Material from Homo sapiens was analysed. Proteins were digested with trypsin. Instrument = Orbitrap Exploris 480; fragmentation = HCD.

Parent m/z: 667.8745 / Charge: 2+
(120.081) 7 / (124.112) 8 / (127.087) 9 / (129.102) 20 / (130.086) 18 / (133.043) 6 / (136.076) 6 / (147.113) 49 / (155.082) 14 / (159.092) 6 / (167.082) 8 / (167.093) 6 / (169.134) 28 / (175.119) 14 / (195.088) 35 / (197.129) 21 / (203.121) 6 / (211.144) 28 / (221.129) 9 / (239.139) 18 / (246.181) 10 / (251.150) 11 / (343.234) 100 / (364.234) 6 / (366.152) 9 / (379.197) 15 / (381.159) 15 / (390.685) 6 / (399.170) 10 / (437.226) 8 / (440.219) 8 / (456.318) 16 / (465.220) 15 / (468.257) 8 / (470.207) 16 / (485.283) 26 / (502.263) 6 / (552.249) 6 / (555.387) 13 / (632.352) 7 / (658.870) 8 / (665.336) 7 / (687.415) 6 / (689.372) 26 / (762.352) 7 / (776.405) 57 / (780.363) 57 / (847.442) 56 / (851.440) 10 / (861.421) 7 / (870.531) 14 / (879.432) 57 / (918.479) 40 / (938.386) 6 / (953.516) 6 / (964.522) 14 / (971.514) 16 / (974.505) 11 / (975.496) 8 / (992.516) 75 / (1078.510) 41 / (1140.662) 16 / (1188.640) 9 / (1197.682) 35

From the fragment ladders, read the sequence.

Precursor record: m/z 667.8745 | charge 2+ | neutral mass 1333.734 Da.

Here is the y series, read from the C-terminus and starting from water plus a proton (19.018):
y1 147.113: +128.095 = K
y2 246.181: +99.068 = V
y3 343.234: +97.053 = P
y4 456.318: +113.084 = L/I
y5 555.387: +99.069 = V
y? 870.531: +315.144 = a stretch that the mass alone does not identify
y? 1140.662: +270.131 = possibly N + R (order not shown)
y? 1197.682: +57.020 = G
Remainder from the last y ion to MH+: 137.06 = H

Stepping through the b ions from the N-terminus, beginning from a proton (1.007):
b2 195.088: +194.081 = possibly G + H (order not shown)
b4 366.152: +171.064 = possibly G + N (order not shown)
b5 465.220: +99.068 = V
b6 552.249: +87.029 = S
b7 665.336: +113.087 = L/I
b8 780.363: +115.027 = D
b9 879.432: +99.069 = V
b10 992.516: +113.084 = L/I
b12 1188.640: +196.124 = possibly P + V (order not shown)
Final b -> MH+ less water: 128.09 = K

From these steps alone: HG[171.064]VSLDVLPVK. Read L as L or I.

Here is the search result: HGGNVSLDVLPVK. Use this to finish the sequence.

Gap 171.064 -> GN (171.064)
Its calculated mass is 1333.735 Da, and the precursor gives 1333.734.

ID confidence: confident, 99%
Matched peaks: 129.10 = y1-H2O, 130.09 = y1-NH3, 147.11 = y1, 167.09 = a2, 169.13 = int PV-CO, 195.09 = b2, 197.13 = int PV, 211.14 = int LP, 246.18 = y2, 343.23 = y3, 366.15 = b4, 390.69 = b8++, 437.23 = a5, 440.22 = b9++, 456.32 = y4, 465.22 = b5, 552.25 = b6, 555.39 = y5, 658.87 = p-H2O++, 665.34 = b7, 762.35 = b8-H2O, 780.36 = b8, 851.44 = a9, 861.42 = b9-H2O, 870.53 = y8, 879.43 = b9, 964.52 = a10, 974.51 = b10-H2O, 975.50 = b10-NH3, 992.52 = b10, 1140.66 = y11, 1188.64 = b12, 1197.68 = y12